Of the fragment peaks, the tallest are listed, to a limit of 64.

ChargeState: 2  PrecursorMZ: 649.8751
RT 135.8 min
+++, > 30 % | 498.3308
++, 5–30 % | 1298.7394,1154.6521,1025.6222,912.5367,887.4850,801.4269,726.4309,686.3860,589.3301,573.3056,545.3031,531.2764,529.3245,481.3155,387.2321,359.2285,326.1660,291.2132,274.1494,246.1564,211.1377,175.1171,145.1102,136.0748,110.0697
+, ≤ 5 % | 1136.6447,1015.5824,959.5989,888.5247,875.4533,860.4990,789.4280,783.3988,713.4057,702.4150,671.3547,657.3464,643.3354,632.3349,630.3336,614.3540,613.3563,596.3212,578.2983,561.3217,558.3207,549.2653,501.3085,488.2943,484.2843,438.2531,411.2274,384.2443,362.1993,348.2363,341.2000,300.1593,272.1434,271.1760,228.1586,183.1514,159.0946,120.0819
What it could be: {"(+144.10)-EIWLDPLLR": "confident"}
Chemical formula: C59[13C]3H99N14[15N]O15 | Monoisotopic mass: 1297.7516 Da | Precursor error: -12.3 ppm | Intensity explained: 57% | Bonds covered: 6 of 8 | Source protein: Phosphoenolpyruvate carboxylase (ppc, A0A2W1K3S2) | Position in protein: 908-916 | Stretches of unproven order: P6-L8
Annotation: 159.09 -> imm. W, 175.12 -> y1+, 246.16 -> a1+, 271.18 -> y2-NH3+, 274.15 -> b1+, 326.17 -> int. LDP, 387.23 -> b2+, 481.32 -> y4-NH3+, 498.33 -> y4+, 573.31 -> b3+, 613.36 -> y5+, 686.39 -> b4+, 726.43 -> y6+, 783.40 -> b5-H2O+, 801.43 -> b5+, 912.54 -> y7+, 1025.62 -> y8+, 1298.74 -> p+

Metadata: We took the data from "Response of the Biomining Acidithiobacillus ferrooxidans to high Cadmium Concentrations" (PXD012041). Biological source: Acidithiobacillus ferrooxidans ATCC 53993. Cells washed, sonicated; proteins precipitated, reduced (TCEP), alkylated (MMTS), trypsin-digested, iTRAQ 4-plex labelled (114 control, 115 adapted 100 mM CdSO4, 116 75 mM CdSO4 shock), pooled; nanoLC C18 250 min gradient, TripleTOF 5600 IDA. The sample: strain: ATCC 53993; material: cells; itraq mix: control (114), adapted to 100 mM CdSO4 (115), 60 min shock in 75 mM CdSO4 (116). Digestion of the proteins employed trypsin. Data were collected on TripleTOF 5600.